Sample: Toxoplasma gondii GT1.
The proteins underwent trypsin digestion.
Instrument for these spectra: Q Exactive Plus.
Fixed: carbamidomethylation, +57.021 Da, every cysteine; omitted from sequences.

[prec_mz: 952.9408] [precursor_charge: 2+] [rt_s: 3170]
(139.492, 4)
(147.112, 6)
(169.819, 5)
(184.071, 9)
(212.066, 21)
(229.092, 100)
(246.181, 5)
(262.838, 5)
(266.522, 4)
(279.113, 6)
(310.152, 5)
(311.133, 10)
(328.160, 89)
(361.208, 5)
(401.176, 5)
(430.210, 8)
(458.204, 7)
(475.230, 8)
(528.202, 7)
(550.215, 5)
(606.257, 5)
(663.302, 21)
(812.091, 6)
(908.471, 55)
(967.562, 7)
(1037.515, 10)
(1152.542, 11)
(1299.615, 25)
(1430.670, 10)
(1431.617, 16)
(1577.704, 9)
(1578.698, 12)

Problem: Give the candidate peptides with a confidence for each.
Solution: NNVFMFDEPSSYLDVK - confident

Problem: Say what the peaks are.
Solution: 147.112 y1+, 212.066 b2-NH3+, 229.092 b2+, 246.181 y2+, 310.152 b3-H2O+, 311.133 b3-NH3+, 328.160 b3+, 361.208 y3+, 458.204 b4-NH3+, 475.230 b4+, 663.302 internal PSSYLD, 908.471 y8+, 1037.515 y9+, 1152.542 y10+, 1299.615 y11+, 1430.670 y12+, 1431.617 b12+, 1577.704 y13+, 1578.698 y13+ isotope

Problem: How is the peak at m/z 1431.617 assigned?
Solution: Peak at m/z 1431.617, assigned b12+: the first 12 residues (NNVFMFDEPSSY), charge 1+.

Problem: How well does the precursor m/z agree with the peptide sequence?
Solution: Calculation gives m/z 952.9404, hence an error of +0.4 ppm.

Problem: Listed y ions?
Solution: y1, y2, y3, y8, y9, y10, y11, y12 and y13.

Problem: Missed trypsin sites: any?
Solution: The peptide contains none.